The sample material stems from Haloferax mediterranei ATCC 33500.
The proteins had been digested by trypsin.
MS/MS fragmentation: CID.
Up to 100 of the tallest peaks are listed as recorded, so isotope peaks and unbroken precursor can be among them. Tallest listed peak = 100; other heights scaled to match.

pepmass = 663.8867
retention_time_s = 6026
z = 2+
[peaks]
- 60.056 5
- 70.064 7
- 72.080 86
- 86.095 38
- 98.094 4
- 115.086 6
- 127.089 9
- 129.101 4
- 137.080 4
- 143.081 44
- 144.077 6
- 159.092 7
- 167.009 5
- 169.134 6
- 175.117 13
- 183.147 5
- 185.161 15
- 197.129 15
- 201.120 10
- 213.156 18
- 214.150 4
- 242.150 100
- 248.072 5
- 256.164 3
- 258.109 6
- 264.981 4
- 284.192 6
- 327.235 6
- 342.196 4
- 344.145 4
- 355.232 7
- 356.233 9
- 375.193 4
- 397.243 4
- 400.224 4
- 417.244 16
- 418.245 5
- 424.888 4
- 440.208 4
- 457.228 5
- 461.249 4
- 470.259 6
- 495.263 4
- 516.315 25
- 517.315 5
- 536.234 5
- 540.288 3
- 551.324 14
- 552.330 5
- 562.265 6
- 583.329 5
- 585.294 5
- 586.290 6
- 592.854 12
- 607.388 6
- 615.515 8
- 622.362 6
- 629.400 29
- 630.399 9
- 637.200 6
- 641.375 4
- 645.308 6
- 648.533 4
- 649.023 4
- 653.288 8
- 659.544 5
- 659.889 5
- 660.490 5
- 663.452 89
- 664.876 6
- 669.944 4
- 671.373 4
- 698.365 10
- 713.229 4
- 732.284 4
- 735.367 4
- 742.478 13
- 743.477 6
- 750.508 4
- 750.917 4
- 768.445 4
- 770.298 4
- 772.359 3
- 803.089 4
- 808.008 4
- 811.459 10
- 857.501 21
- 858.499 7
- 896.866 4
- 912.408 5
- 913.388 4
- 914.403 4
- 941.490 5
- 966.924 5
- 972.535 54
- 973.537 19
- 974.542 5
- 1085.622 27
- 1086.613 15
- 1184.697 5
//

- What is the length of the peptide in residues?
  Peptide length = 12 residues.

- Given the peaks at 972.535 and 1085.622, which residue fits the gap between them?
  That is a gap of 113.087, so it matches leucine or isoleucine (L/I) (residue mass 113.084).

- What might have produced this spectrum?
  * AAVLDDILVELR (very strong, 99%)

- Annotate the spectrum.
  * 72.080 = imm. V
* 86.095 = imm. L/I
* 115.086 = a2
* 143.081 = b2
* 175.117 = y1
* 242.150 = b3
* 344.145 = int(LDD)
* 355.232 = b4
* 400.224 = y3-NH3
* 417.244 = y3
* 418.245 = y3 iso1
* 457.228 = int(LDDI)
* 470.259 = b5
* 516.315 = y4
* 517.315 = y4 iso1
* 585.294 = b6
* 592.854 = y10 2+
* 629.400 = y5
* 630.399 = y5 iso1
* 698.365 = b7
* 742.478 = y6
* 743.477 = y6 iso1
* 811.459 = b8
* 857.501 = y7
* 858.499 = y7 iso1
* 972.535 = y8
* 973.537 = y8 iso1
* 974.542 = y8 iso2
* 1085.622 = y9
* 1184.697 = y10

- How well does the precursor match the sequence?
  The calculated value is m/z 663.8850, and the resulting error is +2.5 ppm.

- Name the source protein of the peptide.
  Membrane protein (HFX_1273, I3R426), residues 151 to 162.

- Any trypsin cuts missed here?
  There are none.